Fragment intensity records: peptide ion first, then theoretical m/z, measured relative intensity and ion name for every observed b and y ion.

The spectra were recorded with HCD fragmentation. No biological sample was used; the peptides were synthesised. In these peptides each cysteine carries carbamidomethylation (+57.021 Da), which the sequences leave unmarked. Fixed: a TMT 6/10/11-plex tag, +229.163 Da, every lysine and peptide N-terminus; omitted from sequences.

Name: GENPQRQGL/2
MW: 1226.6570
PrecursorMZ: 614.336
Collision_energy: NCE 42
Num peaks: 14
132.102 7 y1
189.123 7 y2
287.192 8 b1
416.234 36 b2
456.248 36 b6^2
473.283 6 y4
520.278 3 b7^2
530.277 100 b3
548.788 3 b8^2
627.330 5 b4
698.394 26 y6
755.389 20 b5
812.437 18 y7
941.480 6 y8

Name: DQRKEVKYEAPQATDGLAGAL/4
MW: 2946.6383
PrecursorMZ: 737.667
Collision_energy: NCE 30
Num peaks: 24
132.102 26 y1
203.139 15 y2
260.160 5 y3
331.198 3 y4
345.197 14 b1
558.332 2 b5^2
622.035 6 b9^3
645.714 5 b10^3
678.065 2 b11^3
720.751 22 b12^3
744.430 15 b13^3
778.112 8 b14^3
816.455 35 b15^3
835.462 100 b16^3
868.490 2 y20^3
873.157 29 b17^3
896.836 15 b18^3
915.843 20 b19^3
932.548 5 b9^2
939.522 3 b20^3
968.067 3 b10^2
1080.623 3 b12^2
1224.178 2 b15^2
1252.689 5 b16^2

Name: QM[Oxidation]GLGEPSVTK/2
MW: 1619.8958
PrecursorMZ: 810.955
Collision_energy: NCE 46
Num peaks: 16
358.229 100 b1
376.276 64 y1
477.323 61 y2
505.264 5 b2
562.286 6 b3
576.392 22 y3
632.344 1 y10^2
663.424 11 y4
675.370 3 b4
732.391 3 b5
760.477 63 y5
861.434 2 b6
889.519 3 y6
946.541 8 y7
1059.625 2 y8
1116.646 4 y9

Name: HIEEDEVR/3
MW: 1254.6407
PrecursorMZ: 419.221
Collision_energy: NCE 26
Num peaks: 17
175.119 13 y1
184.118 11 b1^2
240.660 10 b2^2
274.187 22 y2
305.182 42 b3^2
367.229 100 b1
369.703 10 b4^2
403.230 12 y3
427.216 13 b5^2
445.217 3 y7^2
480.313 22 b2
491.738 6 b6^2
518.257 27 y4
609.356 8 b3
647.299 51 y5
738.398 2 b4
776.342 36 y6

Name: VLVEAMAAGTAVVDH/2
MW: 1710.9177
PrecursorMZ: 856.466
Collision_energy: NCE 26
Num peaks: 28
156.077 100 y1
271.104 95 y2
329.239 25 b1
370.172 67 y3
442.323 21 b2
469.241 20 y4
540.278 14 y5
541.391 24 b3
641.325 8 y6
670.434 17 b4
698.347 18 y7
741.471 21 b5
769.384 13 y8
840.421 11 y9
872.511 29 b6
943.548 28 b7
971.461 6 y10
1014.586 31 b8
1042.499 7 y11
1071.607 12 b9
1171.541 11 y12
1172.655 15 b10
1243.692 14 b11
1270.610 7 y13
1342.760 33 b12
1383.694 12 y14
1441.829 23 b13
1556.856 36 b14

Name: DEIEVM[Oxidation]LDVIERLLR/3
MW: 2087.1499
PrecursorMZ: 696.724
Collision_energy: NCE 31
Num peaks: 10
175.119 42 y1
279.198 25 y4^2
449.795 100 y7^2
474.240 8 b2
587.324 8 b3
686.903 8 y11^2
716.366 33 b4
815.435 25 b5
957.526 17 b14^2
1190.581 17 b8

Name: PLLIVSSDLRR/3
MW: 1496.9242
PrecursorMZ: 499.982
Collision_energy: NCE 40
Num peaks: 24
166.114 1 y2^2
175.119 61 y1
222.656 73 y3^2
280.169 3 y4^2
323.685 2 y5^2
327.223 2 b1
331.220 2 y2
367.201 6 y6^2
416.735 6 y7^2
440.307 65 b2
444.304 10 y3
473.277 3 y8^2
529.819 4 y9^2
553.391 100 b3
586.362 3 y10^2
646.363 3 y5
662.414 5 b10^2
666.475 36 b4
733.395 8 y6
765.544 5 b5
832.464 5 y7
852.576 1 b6
945.548 1 y8
1054.635 4 b8